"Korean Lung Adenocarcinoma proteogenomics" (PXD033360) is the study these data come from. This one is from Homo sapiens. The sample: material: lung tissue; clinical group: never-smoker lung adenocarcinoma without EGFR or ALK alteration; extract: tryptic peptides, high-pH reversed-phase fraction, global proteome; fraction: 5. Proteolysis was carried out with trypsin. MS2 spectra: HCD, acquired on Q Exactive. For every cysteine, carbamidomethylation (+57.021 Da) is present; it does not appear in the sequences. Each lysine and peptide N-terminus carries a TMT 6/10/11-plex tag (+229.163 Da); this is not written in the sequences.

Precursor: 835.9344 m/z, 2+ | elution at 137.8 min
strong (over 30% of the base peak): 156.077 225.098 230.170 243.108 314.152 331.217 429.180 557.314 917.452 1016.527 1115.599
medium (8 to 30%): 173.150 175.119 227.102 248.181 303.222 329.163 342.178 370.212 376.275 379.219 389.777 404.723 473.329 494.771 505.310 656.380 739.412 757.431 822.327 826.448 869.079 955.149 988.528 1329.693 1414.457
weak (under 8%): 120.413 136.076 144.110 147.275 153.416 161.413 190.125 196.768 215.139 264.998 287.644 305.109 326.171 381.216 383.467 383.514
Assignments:
- 156.077: y1 +H
- 243.108: y2 +S
- 342.178: y3 +V
- 331.217: b1 +T
- 557.314: b3 +PE
- 656.380: b4 +V
- 757.431: b5 +T
- 917.452: b6 +C
- 1016.527: b7 +V
- 1115.599: b8 +V
- 1329.693: b10 +VD
- 225.098: y2-H2O
- 739.412: b5-H2O
- 303.222: a1
- 988.528: a7
- 227.102: int(PE)
- 326.171: int(PEV)
- 230.170: tag ion
Candidates:
* TPEVTCVVVDVSH | 99%
Modifications: only the fixed ones
Chemical formula: C69[13C]4H120N17[15N]O24S
Calculated mass: 1669.8548 Da
Precursor error: -0.3 ppm
Intensity explained: 58%
Bond coverage: 10 of 12
Observed mass: 1669.854 Da
Specificity: one end was not made by the enzyme
Order not fixed by the main ion series: P2-E3, V9-D10